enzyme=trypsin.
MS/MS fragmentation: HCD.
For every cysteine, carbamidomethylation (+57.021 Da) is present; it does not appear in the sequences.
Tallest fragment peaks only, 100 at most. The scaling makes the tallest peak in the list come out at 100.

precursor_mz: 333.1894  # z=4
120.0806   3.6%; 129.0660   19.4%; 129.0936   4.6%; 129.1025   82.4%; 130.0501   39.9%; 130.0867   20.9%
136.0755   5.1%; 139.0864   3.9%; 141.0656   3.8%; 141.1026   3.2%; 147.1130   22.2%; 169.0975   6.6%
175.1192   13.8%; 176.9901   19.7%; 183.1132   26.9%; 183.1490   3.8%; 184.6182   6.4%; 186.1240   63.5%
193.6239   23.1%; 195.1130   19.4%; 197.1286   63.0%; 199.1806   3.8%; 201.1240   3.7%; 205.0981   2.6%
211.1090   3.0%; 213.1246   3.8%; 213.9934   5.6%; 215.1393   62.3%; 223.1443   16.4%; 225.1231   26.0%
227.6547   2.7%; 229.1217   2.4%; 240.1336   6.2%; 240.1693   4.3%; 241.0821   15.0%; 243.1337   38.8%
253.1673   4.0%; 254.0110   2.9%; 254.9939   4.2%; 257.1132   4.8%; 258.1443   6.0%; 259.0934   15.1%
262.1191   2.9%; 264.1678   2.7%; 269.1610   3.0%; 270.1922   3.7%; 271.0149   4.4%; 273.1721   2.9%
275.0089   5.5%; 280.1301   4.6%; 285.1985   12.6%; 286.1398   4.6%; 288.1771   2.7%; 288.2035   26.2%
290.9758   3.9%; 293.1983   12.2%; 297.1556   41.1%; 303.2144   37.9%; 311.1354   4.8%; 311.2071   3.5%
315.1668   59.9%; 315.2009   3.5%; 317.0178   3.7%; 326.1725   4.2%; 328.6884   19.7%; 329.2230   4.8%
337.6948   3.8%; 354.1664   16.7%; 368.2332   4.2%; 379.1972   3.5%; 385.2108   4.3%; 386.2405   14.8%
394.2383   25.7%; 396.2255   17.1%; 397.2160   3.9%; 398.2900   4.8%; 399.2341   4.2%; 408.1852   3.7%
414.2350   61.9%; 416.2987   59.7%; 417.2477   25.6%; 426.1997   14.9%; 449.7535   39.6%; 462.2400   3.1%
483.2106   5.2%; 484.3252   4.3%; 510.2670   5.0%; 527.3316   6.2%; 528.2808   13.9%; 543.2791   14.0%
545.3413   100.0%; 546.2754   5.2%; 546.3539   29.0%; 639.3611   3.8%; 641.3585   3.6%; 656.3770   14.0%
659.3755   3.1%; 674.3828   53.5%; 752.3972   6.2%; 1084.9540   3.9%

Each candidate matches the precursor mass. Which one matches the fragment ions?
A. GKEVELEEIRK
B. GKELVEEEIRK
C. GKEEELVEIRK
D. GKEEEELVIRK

Pick A, GKEVELEEIRK.

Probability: 0.99
Peak labels: 129.1025 is y1-H2O+ | 130.0867 is y1-NH3+ | 147.1130 is y1+ | 169.0975 is b2-NH3+ | 186.1240 is b2+ | 215.1393 is int(EL-CO) | 225.1231 is int(EL-H2O) | 240.1336 is int(KE-H2O) | 241.0821 is int(EE-H2O) | 243.1337 is int(EL) | 258.1443 is int(KE) | 259.0934 is int(EE) | 264.1678 is y4-H2O++ | 270.1922 is int(IR) | 273.1721 is y4++ | 297.1556 is b3-H2O+ | 303.2144 is y2+ | 315.1668 is b3+ | 328.6884 is b6++ | 337.6948 is y5++ | 386.2405 is a4+ | 394.2383 is y6++ | 396.2255 is b4-H2O+ | 398.2900 is y3-H2O+ | 399.2341 is int(EIR) | 414.2350 is b4+ | 416.2987 is y3+ | 449.7535 is y7-H2O++ | 527.3316 is y4-H2O+ | 528.2808 is int(EEIR) | 543.2791 is b5+ | 545.3413 is y4+ | 656.3770 is y5-H2O+ | 674.3828 is y5+